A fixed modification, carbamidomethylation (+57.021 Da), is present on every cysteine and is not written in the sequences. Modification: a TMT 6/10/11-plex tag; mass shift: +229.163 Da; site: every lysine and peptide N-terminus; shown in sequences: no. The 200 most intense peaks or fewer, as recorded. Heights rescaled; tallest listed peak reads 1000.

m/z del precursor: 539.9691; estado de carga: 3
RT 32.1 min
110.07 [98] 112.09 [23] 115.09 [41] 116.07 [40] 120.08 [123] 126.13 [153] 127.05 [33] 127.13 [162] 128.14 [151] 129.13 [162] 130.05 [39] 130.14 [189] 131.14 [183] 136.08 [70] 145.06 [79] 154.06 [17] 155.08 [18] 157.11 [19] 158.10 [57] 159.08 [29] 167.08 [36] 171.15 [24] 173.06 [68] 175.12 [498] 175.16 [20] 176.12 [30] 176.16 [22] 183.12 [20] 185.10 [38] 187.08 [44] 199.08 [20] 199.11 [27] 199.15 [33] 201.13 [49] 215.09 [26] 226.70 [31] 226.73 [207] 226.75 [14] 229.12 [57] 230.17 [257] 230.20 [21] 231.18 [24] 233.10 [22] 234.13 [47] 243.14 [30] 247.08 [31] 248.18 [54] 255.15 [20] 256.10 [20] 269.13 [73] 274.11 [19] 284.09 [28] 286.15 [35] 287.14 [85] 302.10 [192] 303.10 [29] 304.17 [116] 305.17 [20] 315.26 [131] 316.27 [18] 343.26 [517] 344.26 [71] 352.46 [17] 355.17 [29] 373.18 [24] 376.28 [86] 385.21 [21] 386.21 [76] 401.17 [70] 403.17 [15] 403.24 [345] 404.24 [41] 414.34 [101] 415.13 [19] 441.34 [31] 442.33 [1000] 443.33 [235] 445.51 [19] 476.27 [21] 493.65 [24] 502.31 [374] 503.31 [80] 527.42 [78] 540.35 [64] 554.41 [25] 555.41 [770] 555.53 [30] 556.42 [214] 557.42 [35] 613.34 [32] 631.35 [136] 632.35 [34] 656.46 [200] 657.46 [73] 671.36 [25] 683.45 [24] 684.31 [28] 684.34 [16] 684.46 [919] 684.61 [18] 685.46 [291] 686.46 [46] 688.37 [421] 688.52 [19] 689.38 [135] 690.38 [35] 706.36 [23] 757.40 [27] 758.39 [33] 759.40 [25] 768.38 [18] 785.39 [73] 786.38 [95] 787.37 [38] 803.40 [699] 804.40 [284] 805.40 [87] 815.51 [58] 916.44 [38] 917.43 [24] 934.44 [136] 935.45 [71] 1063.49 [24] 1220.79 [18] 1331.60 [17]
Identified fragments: b2 at 442.33, b4 at 684.46, b3 at 555.41, y7 at 803.40, b1 at 343.26, y1 at 175.12, y6 at 688.37, y4 at 502.31, y3 at 403.24, b4 isotope at 685.46, y7 isotope at 804.40, tag ion at 230.17, b2 isotope at 443.33, b3 isotope at 556.42, a4 at 656.46, internal N(deam)GE at 302.10, tag reporter at 130.14, tag reporter at 131.14, tag reporter at 127.13, tag reporter at 129.13, tag reporter at 126.13, tag reporter at 128.14, y5 at 631.35, y8 at 934.44, y6 isotope at 689.38, a1 at 315.26, y2 at 304.17, a2 at 414.34, y7-NH3 at 786.38, y7 2nd isotope at 805.40, y2-NH3 at 287.14, y4 isotope at 503.31, internal N(deam)G-CO at 145.06, a3 at 527.42, y3-NH3 at 386.21, a4 isotope at 657.46, y7-H2O at 785.39, y8 isotope at 935.45, b1 isotope at 344.26, internal N(deam)GEV at 401.17, internal N(deam)G at 173.06, y1-NH3 at 158.10, internal EV at 229.12, internal EV-CO at 201.13, b4 2nd isotope at 686.46, internal GE at 187.08, y3 isotope at 404.24, y8-H2O at 916.44, y7-NH3 isotope at 787.37, y6 2nd isotope at 690.38, internal GEV at 286.15, b3 2nd isotope at 557.42, y5 isotope at 632.35, internal VV at 199.15, y5-H2O at 613.34, internal MN(deam) at 247.08, y1 isotope at 176.12, internal LE at 243.14, y9+++ at 355.17, internal GE-CO at 159.08, internal N(deam)GE isotope at 303.10, internal N(deam)GE-H2O at 284.09, internal VV-CO at 171.15, y8-H2O isotope at 917.43, tag ion isotope at 231.18, y9 at 1063.49, immonium R-NH3 at 112.09, internal GEVV at 385.21, y2 isotope at 305.17, y1-H2O at 157.11, a1 isotope at 316.27
Hits:
- LVLEMN(deam)GEVVER [0.99]
Mods: deamidation on N6
Elemental formula: C67[13C]4H121N16[15N]O23S
Error: +12.9 ppm
Bonds covered: 11 of 11
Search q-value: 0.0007
Observed mass: 1616.885 Da

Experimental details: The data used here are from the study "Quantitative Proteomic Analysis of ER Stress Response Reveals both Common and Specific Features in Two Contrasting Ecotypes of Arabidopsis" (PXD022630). Source organism: Arabidopsis thaliana. Sample details: material: whole seedlings. The protease here was trypsin. The measurements used Q Exactive as the mass spectrometer and HCD for fragmentation.